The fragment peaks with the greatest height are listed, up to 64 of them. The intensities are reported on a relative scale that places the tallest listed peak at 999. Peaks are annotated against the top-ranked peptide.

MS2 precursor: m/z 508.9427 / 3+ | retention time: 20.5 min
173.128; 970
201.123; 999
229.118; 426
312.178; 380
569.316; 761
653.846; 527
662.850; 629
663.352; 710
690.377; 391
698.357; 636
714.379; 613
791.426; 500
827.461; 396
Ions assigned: a2 at 173.128, b2 at 201.123, y2 at 312.178, y5 at 569.316, y11-18(2+) at 653.846, y11(2+) at 662.850, y11(2+) isotope at 663.352, y6 at 698.357, b6 at 714.379, b7 at 827.461
Proposed peptide: SLLRDEIEGTVHR
Confidence in the match: probable
Modifications: none
Molecular formula: C64H109N21O22
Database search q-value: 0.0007
Order not fixed by the main ion series: S1-L2, L3-E6, G9-V11, H12-R13

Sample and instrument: The digestion used trypsin. Instrument of acquisition: Orbitrap Astral.